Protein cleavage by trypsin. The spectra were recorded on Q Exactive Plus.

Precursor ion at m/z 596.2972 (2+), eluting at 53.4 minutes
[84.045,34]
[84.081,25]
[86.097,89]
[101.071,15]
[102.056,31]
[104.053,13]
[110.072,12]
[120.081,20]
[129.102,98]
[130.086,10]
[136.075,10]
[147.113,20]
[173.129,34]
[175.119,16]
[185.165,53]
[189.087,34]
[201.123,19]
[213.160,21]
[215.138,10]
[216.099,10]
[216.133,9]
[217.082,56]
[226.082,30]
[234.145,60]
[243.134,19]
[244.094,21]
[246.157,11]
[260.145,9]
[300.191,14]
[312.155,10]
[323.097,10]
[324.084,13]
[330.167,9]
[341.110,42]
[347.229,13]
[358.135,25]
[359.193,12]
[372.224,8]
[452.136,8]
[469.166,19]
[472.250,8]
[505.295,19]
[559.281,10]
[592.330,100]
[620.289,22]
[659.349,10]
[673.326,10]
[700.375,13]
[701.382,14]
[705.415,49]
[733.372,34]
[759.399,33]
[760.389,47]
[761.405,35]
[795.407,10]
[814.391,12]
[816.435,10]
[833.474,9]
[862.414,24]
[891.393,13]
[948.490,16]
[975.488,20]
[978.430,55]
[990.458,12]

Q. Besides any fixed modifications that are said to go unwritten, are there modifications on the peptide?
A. No, none to report.

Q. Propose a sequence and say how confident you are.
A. ENDQISSAISK
Chance of being right: 99%

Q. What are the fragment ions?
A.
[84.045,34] [imm. E-H2O]
[84.081,25] [imm. K-NH3]
[86.097,89] [imm. L/I]
[101.071,15] [imm. Q]
[102.056,31] [a(1)]
[104.053,13] [unassigned]
[110.072,12] [unassigned]
[120.081,20] [unassigned]
[129.102,98] [y(1)-H2O]
[130.086,10] [y(1)-NH3]
[136.075,10] [unassigned]
[147.113,20] [y(1)]
[173.129,34] [unassigned]
[175.119,16] [unassigned]
[185.165,53] [unassigned]
[189.087,34] [unassigned]
[201.123,19] [unassigned]
[213.160,21] [unassigned]
[215.138,10] [unassigned]
[216.099,10] [a(2)]
[216.133,9] [y(2)-H2O]
[217.082,56] [unassigned]
[226.082,30] [b(2)-H2O]
[234.145,60] [y(2)]
[243.134,19] [unassigned]
[244.094,21] [b(2)]
[246.157,11] [unassigned]
[260.145,9] [unassigned]
[300.191,14] [unassigned]
[312.155,10] [unassigned]
[323.097,10] [unassigned]
[324.084,13] [unassigned]
[330.167,9] [unassigned]
[341.110,42] [b(3)-H2O]
[347.229,13] [y(3)]
[358.135,25] [NDQ internal]
[359.193,12] [ISSA internal]
[372.224,8] [unassigned]
[452.136,8] [unassigned]
[469.166,19] [b(4)-H2O]
[472.250,8] [unassigned]
[505.295,19] [y(5)]
[559.281,10] [unassigned]
[592.330,100] [y(6)]
[620.289,22] [unassigned]
[659.349,10] [unassigned]
[673.326,10] [unassigned]
[700.375,13] [unassigned]
[701.382,14] [unassigned]
[705.415,49] [y(7)]
[733.372,34] [unassigned]
[759.399,33] [unassigned]
[760.389,47] [unassigned]
[761.405,35] [unassigned]
[795.407,10] [unassigned]
[814.391,12] [unassigned]
[816.435,10] [unassigned]
[833.474,9] [y(8)]
[862.414,24] [unassigned]
[891.393,13] [unassigned]
[948.490,16] [y(9)]
[975.488,20] [unassigned]
[978.430,55] [unassigned]
[990.458,12] [unassigned]
Likely interfering peptide: VLSMSNSPEAR/2 at m/z 595.80, with y(1) (175.119); b(2) (213.160); y(2) (246.157); b(3) (300.191); y(4) (472.250); y(5) (559.281); y(6) (673.326); y(8) (891.393); y(9) (978.430)